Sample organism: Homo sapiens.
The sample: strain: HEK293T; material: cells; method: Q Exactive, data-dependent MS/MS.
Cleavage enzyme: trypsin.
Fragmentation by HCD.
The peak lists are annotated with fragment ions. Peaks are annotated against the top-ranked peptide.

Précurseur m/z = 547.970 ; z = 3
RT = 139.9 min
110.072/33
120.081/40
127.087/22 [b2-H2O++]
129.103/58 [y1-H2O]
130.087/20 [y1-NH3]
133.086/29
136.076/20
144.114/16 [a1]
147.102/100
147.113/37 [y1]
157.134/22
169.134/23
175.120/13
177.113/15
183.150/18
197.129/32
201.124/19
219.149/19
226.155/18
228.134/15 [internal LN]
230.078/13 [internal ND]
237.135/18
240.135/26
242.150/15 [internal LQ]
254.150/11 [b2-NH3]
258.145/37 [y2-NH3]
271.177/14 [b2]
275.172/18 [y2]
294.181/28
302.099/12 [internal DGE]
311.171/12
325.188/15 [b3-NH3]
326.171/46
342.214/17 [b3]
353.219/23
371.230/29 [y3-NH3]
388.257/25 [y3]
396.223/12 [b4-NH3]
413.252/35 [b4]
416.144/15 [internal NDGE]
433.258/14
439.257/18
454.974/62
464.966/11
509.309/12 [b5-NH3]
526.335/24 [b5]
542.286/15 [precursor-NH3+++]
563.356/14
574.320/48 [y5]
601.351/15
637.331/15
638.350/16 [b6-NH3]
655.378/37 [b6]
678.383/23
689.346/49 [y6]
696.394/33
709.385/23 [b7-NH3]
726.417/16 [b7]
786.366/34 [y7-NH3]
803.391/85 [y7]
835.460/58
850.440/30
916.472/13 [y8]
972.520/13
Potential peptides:
1. [Carbamyl]-KVAAIEALNDGELQK [90%]
Modifications: carbamylation on the N-terminus | Measured neutral mass: 1640.888 Da